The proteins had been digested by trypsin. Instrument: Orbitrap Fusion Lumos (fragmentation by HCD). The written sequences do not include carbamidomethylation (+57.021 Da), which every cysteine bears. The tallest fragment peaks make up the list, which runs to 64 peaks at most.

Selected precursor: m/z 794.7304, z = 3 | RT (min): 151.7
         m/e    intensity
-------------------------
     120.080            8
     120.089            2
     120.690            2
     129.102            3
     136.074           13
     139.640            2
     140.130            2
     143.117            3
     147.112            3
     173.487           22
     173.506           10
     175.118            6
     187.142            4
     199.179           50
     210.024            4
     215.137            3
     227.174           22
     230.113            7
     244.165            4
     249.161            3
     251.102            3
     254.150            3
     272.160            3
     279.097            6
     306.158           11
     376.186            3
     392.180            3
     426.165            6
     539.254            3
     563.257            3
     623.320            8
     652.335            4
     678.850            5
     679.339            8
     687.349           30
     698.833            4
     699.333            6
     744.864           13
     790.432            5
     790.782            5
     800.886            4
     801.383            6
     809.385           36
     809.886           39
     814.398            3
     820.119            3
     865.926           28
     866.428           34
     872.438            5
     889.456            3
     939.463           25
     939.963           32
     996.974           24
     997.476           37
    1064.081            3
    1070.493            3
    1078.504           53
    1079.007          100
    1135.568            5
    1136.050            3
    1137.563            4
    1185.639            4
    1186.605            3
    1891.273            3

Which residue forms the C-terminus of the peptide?
Arginine, R.

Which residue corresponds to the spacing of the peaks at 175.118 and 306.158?
The gap equals 131.040 and corresponds to methionine (M), which has a residue mass of 131.040.

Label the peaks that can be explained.
1079.01 y(18)^2 iso1, 1078.50 y(18)^2, 199.18 a(2), 809.89 y(14)^2 iso1, 997.48 y(17)^2 iso1, 809.39 y(14)^2, 866.43 y(15)^2 iso1, 939.96 y(16)^2 iso1, 687.35 y(12)^2, 865.93 y(15)^2, 939.46 y(16)^2, 996.97 y(17)^2, 227.17 b(2), 744.86 y(13)^2, 136.07 imm Y, 306.16 y(2), 623.32 y(11)^2, 120.08 imm F, 426.17 int. YDF, 175.12 y(1), 279.10 int. YD, 872.44 y(7)-17, 652.34 b(5), 376.19 int. DFI, 889.46 y(7), 563.26 y(4), 251.10 int. YD-28, 392.18 int. IYD

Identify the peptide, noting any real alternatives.
LIYDFIEDQGGLEAVRQEMR - 0.99